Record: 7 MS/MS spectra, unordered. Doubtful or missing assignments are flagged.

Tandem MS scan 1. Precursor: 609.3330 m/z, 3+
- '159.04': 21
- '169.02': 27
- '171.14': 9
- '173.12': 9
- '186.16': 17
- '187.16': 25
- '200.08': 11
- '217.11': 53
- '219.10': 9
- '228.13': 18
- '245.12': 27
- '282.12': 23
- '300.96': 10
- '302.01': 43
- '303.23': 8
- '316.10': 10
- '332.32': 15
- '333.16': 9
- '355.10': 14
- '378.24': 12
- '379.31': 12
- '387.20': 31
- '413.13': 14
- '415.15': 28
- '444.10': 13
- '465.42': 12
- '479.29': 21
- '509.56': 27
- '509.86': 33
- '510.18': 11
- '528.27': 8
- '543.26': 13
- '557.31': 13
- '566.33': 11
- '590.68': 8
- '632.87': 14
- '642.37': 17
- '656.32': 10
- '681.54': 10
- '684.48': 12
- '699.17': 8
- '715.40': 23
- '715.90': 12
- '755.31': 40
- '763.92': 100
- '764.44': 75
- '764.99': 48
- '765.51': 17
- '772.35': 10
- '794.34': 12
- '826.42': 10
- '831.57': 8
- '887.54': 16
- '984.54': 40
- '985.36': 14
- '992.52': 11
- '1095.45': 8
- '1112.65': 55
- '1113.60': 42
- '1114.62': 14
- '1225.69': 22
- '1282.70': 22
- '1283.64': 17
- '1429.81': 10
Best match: VSIPFGIGAGTAFEFK(cam)K (45%); alternatively VSIPFGIGAGTAFEFKK(cam) (30%); alternatively other (25%)
Peak annotations (first sequence): 187.16 (b2), 282.12 (b3-H2O), 332.32 (y2), 378.24 (y5++), 379.31 (b4-H2O), 479.29 (y3), 509.86 (y14+++), 528.27 (y9++), 632.87 (y12-H2O++), 715.40 (y13++), 755.31 (y5), 763.92 (y14++), 826.42 (y6), 831.57 (b16-H2O++), 984.54 (y8), 985.36 (y8 isotope), 1112.65 (y10), 1113.60 (y10 isotope), 1225.69 (y11), 1282.70 (y12), 1283.64 (y12 isotope), 1429.81 (y13)

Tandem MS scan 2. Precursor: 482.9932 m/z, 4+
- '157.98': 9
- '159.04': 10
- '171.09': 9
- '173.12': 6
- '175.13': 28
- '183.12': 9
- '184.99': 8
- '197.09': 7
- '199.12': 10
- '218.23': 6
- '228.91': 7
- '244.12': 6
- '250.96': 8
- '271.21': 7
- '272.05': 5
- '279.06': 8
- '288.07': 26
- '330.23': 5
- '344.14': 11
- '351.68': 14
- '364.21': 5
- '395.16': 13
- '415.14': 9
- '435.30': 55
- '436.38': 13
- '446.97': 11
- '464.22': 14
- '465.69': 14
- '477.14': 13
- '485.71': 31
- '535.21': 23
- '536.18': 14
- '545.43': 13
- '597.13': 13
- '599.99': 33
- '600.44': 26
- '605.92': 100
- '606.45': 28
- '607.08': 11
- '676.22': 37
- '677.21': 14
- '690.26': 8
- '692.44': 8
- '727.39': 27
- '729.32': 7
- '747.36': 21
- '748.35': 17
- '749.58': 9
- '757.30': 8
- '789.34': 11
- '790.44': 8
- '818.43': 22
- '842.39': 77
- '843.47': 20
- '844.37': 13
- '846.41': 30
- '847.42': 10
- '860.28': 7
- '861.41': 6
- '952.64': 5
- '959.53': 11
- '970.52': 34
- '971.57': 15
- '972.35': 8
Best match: LGRW(diox)EDAVKDYEFLR (85%); alternatively other (15%)
Peak annotations: 171.09 (b2), 175.13 (y1), 218.23 (y3++), 271.21 (y2-NH3), 288.07 (y2), 364.21 (y5++), 395.16 (b6++), 435.30 (y3), 436.38 (y3 isotope), 485.71 (y7++), 545.43 (b4), 605.92 (y14+++), 727.39 (y5), 789.34 (b6), 842.39 (y6), 843.47 (y6 isotope), 860.28 (b7), 959.53 (b8), 970.52 (y7), 971.57 (y7 isotope)

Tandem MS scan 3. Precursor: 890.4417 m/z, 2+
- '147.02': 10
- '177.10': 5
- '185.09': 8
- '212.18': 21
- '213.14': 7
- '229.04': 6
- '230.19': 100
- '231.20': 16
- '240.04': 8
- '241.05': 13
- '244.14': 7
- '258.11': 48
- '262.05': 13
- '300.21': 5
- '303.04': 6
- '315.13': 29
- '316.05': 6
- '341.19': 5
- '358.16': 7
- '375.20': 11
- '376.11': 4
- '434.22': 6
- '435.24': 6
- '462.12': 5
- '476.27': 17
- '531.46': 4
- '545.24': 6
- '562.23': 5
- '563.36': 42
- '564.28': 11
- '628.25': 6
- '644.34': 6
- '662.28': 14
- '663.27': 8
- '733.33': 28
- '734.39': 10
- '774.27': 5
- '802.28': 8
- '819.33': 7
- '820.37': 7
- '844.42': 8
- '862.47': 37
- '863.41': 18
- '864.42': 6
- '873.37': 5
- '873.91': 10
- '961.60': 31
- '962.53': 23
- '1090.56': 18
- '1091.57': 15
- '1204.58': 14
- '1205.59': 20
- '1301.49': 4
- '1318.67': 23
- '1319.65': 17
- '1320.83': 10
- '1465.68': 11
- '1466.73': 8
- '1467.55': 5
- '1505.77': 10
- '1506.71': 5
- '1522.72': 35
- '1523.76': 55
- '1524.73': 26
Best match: (cam)-SLGFNNEVEAVSTLDK (60%); alternatively other (40%)
Peak annotations: 147.02 (y1), 230.19 (a2), 240.04 (b2-H2O), 241.05 (b2-NH3), 244.14 (y2-H2O), 258.11 (b2), 262.05 (y2), 315.13 (b3), 358.16 (y3-NH3), 375.20 (y3), 434.22 (a4), 462.12 (b4), 476.27 (y4), 545.24 (y5-H2O), 563.36 (y5), 564.28 (y5 isotope), 644.34 (y6-H2O), 662.28 (y6 or a6), 733.33 (y7 or y13++), 802.28 (b7-NH3), 819.33 (b7), 844.42 (y8-H2O), 862.47 (y8), 863.41 (y8 isotope), 961.60 (y9), 962.53 (y9 isotope), 1090.56 (y10), 1091.57 (y10 isotope), 1204.58 (y11), 1318.67 (y12), 1319.65 (y12 isotope), 1465.68 (y13), 1466.73 (y13 isotope), 1505.77 (y14-NH3), 1506.71 (y14-NH3 isotope), 1522.72 (y14)

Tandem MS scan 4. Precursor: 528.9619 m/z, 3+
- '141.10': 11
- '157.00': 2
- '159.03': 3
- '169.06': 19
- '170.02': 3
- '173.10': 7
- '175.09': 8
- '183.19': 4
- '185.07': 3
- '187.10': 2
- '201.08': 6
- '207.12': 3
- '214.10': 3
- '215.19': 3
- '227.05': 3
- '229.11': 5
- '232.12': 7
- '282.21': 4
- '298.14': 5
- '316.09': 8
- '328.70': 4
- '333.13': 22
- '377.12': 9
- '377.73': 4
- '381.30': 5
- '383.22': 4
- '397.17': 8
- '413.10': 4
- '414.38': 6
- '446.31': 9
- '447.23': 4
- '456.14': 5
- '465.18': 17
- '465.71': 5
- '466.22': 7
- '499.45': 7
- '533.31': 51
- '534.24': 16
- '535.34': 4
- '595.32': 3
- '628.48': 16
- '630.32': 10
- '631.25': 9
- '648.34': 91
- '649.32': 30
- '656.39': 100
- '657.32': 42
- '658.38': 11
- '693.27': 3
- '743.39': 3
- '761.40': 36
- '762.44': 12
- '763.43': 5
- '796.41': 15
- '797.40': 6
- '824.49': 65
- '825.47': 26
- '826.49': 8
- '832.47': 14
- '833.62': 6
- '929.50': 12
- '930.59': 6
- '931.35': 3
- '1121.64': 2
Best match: (cam)-RLSLEPAIDSITGR (30%); alternatively RLSLE(cam)PAIDSITGR (20%); alternatively other (50%)
Peak annotations (first sequence): 175.09 (y1), 232.12 (y2), 328.70 (b5++), 333.13 (y3), 377.12 (b6++), 381.30 (y7++), 414.38 (b3), 446.31 (y4), 465.18 (y9++), 533.31 (y5), 534.24 (y5 isotope), 628.48 (a5), 630.32 (y6-H2O or y12++), 648.34 (y6), 649.32 (y6 isotope), 656.39 (b5), 657.32 (b5 isotope), 743.39 (y7-H2O), 761.40 (y7), 762.44 (y7 isotope), 824.49 (b7), 825.47 (b7 isotope), 832.47 (y8), 833.62 (y8 isotope), 929.50 (y9), 930.59 (y9 isotope), 1121.64 (b10-H2O)

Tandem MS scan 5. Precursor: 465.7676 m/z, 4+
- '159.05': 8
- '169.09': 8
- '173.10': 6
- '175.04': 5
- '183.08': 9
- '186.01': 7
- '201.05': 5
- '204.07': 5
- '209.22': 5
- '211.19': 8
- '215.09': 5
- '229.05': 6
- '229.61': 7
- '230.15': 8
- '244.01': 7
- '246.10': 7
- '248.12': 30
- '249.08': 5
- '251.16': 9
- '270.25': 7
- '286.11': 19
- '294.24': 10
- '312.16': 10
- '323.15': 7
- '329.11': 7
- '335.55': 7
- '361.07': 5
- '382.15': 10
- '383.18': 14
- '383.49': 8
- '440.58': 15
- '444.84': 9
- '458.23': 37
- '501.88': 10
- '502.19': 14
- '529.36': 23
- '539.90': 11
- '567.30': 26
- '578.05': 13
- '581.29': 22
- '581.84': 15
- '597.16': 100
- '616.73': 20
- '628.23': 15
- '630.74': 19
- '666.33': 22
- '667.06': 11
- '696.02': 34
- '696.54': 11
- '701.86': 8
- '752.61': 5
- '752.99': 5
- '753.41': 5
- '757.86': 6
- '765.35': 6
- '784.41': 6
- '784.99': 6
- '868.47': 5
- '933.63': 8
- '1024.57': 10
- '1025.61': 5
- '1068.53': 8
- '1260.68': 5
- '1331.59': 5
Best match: no confident match

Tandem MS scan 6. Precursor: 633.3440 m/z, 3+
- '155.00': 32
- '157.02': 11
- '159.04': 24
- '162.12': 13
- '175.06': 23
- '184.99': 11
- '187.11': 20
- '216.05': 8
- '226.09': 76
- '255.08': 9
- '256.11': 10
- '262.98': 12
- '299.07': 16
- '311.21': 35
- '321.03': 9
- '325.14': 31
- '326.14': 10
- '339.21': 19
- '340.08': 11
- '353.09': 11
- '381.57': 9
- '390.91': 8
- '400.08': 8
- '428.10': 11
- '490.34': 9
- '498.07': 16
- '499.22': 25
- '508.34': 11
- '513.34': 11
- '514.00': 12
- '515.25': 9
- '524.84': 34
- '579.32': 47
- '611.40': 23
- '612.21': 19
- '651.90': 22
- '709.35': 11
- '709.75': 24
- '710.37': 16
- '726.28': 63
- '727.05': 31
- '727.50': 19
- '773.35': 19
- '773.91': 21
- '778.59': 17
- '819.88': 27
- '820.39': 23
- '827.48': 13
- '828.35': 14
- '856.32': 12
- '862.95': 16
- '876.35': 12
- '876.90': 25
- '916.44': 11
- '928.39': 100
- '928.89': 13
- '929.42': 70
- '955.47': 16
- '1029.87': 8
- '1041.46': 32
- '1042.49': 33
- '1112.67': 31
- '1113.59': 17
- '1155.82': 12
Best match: (+26)-YYKDFLSQGVRPSALK (85%); alternatively other (15%)
Peak annotations: 162.12 (a1), 325.14 (a2), 353.09 (b2), 515.25 (y5), 651.90 (y12++), 709.75 (y13++), 726.28 (b5-NH3), 773.91 (y14++), 819.88 (b14++), 827.48 (y8), 856.32 (b6), 876.90 (b15++), 955.47 (y9), 1042.49 (y10), 1155.82 (y11)

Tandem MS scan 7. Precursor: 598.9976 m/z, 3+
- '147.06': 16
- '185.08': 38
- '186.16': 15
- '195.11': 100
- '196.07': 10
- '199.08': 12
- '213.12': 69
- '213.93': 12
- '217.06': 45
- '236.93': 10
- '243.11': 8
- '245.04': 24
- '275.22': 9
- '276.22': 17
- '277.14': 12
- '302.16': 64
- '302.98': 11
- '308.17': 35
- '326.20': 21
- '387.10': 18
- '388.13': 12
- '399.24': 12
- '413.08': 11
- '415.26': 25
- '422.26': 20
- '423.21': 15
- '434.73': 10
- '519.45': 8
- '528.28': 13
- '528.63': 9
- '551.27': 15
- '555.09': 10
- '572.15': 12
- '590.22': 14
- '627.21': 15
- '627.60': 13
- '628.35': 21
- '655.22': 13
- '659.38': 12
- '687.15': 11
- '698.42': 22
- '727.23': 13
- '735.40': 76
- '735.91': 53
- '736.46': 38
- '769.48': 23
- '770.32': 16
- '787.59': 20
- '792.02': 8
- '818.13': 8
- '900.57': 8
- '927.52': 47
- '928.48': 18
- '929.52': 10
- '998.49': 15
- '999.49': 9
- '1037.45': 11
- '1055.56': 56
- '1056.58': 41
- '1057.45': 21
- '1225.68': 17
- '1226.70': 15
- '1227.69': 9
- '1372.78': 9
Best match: (+26)-VSIPFGIGAGTAFEFKK (90%)
Peak annotations: 147.06 (y1), 185.08 (a2), 195.11 (b2-H2O), 213.12 (b2), 275.22 (y2), 276.22 (y4++), 308.17 (b3-H2O), 326.20 (b3), 399.24 (b8++), 422.26 (y3), 434.73 (b9++), 519.45 (y10-H2O++), 528.28 (y10++), 551.27 (y4), 698.42 (y5), 735.40 (y14++), 769.48 (y6), 792.02 (y15++), 927.52 (y8), 928.48 (y8 isotope), 998.49 (y9), 999.49 (y9 isotope), 1055.56 (y10), 1056.58 (y10 isotope), 1225.68 (y12), 1372.78 (y13)

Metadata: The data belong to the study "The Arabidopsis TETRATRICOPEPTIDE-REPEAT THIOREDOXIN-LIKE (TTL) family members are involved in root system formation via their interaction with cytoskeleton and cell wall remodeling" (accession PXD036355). The sample was obtained from Arabidopsis thaliana. Digestion was done with trypsin. Acquired on Orbitrap Fusion. Expect fragment mass errors of up to 0.5 m/z.